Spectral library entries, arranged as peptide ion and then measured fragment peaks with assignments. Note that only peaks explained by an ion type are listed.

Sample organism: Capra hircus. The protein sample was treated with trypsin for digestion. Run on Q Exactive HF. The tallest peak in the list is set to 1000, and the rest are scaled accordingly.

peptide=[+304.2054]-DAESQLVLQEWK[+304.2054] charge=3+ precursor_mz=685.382
101.071  315 [imm(Q)]
102.055  150 [imm(E)]
159.092  193 [imm(W)]
240.098  77 [int(QE-H2O)]
242.150  147 [int(QL)]
258.106  78 [int(QE)]
420.237  408 [b1]
451.315  645 [y1]
491.273  220 [b2]
592.319  96 [a3]
620.312  536 [b3]
637.399  359 [y2]
689.340  203 [b4-H2O]
707.344  343 [b4]
748.441  101 [y3-H2O]
766.445  73 [y3]
817.396  251 [b5-H2O]
835.407  1000 [b5]
877.473  108 [y4-NH3]
948.481  492 [b6]
1047.561  203 [b7]
Confidence: near certain